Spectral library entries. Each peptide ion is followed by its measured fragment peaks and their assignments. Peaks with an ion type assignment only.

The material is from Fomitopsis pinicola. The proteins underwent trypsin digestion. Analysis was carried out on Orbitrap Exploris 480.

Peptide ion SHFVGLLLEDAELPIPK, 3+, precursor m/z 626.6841
{120.081, 0.132} [Imm-F] {129.103, 0.163} [y1-H2O] {130.088, 0.074} [y1-NH3] {147.113, 0.076} [y1] {171.112, 0.074} [GL internal] {199.181, 0.068} [LL-CO internal]
{201.087, 0.102} [AE internal] {225.098, 0.222} [b2] {226.156, 0.109} [y2-H2O] {227.176, 0.083} [LL internal] {243.133, 0.131} [LE internal] {244.166, 1.000} [y2]
{245.077, 0.080} [ED internal] {316.114, 0.096} [EDA internal] {372.166, 0.148} [b3] {429.200, 0.080} [LEDA internal] {454.304, 0.290} [y4] {528.257, 0.222} [b5]
{567.386, 0.134} [y5] {613.349, 0.156} [a6] {641.344, 0.539} [b6] {696.427, 0.154} [y6] {726.431, 0.134} [a7] {736.405, 0.081} [b7-H2O]
{754.423, 0.512} [b7] {767.468, 0.156} [y7] {867.508, 0.153} [b8] {882.493, 0.277} [y8] {1011.531, 0.158} [y9]
How sure: almost certain

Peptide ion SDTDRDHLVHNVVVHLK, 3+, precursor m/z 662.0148
{129.103, 1.000} [y1-H2O] {130.086, 0.198} [y1-NH3] {147.113, 0.556} [y1] {260.198, 0.351} [y2] {397.252, 0.265} [y3] {414.169, 0.493} [b7^2]
{470.711, 0.405} [b8^2] {473.288, 0.395} [y8^2] {473.787, 0.421} [y8^2 isotope] {520.246, 0.174} [b9^2] {588.777, 0.205} [b10^2] {645.798, 0.443} [b11^2]
{690.268, 0.306} [b6] {695.334, 0.602} [b12^2] {744.864, 0.372} [b13^2] {745.361, 0.588} [b13^2 isotope] {794.398, 0.606} [b14^2] {808.508, 0.506} [y7]
{827.329, 0.265} [b7] {940.418, 0.267} [b8] {945.554, 0.469} [y8] {1039.477, 0.750} [b9]
How sure: almost certain

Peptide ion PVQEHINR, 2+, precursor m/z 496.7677
{169.133, 1.000} [a2] {175.119, 0.196} [y1] {197.129, 0.292} [b2] {228.135, 0.066} [VQ internal] {258.109, 0.044} [QE internal] {270.155, 0.065} [y4^2]
{272.137, 0.041} [y2-NH3] {289.162, 0.179} [y2] {325.188, 0.147} [b3] {389.702, 0.146} [y6-H2O^2] {402.246, 0.136} [y3] {448.240, 0.115} [y7^2]
{488.252, 0.048} [p-NH3^2] {539.306, 0.382} [y4] {651.315, 0.047} [y5-NH3] {668.346, 0.401} [y5] {778.391, 0.119} [y6-H2O] {779.381, 0.206} [y6-NH3]
{796.406, 0.813} [y6] {895.470, 0.289} [y7]
How sure: almost certain